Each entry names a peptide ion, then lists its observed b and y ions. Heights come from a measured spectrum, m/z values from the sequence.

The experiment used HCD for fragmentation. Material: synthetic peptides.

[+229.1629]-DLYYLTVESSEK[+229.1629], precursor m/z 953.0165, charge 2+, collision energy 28
345.20 66 b1
376.28 66 y1
458.28 77 b2
505.32 22 y2
592.35 26 y3
621.34 100 b3
679.38 74 y4
784.41 89 b4
808.42 81 y5
897.49 97 b5
907.49 58 y6
998.54 45 b6
1008.54 99 y7
1097.61 29 b7
1121.63 66 y8
1226.65 41 b8
1284.69 67 y9
1313.68 11 b9
1447.75 35 y10
1529.76 13 b11
1560.84 14 y11

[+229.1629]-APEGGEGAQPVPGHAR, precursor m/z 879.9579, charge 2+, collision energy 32
175.12 16 y1
246.16 5 y2
301.21 98 b1
527.30 17 b3
537.29 46 y5
729.86 37 y15^2
733.41 37 y7
770.39 11 b6
827.41 4 b7
861.47 10 y8
898.45 7 b8
989.53 20 y10
1026.51 26 b9
1175.59 5 y12
1222.63 32 b11
1232.61 26 y13
1458.71 100 y15
1584.80 8 b15

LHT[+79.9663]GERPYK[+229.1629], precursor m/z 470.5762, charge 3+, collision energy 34
251.15 90 b2
318.70 12 y3^2
376.28 20 y1
387.67 7 b6^2
396.75 20 y4^2
432.16 3 b3
461.27 7 y5^2
489.78 100 y6^2
539.34 7 y2
580.29 10 y7^2
636.39 34 y3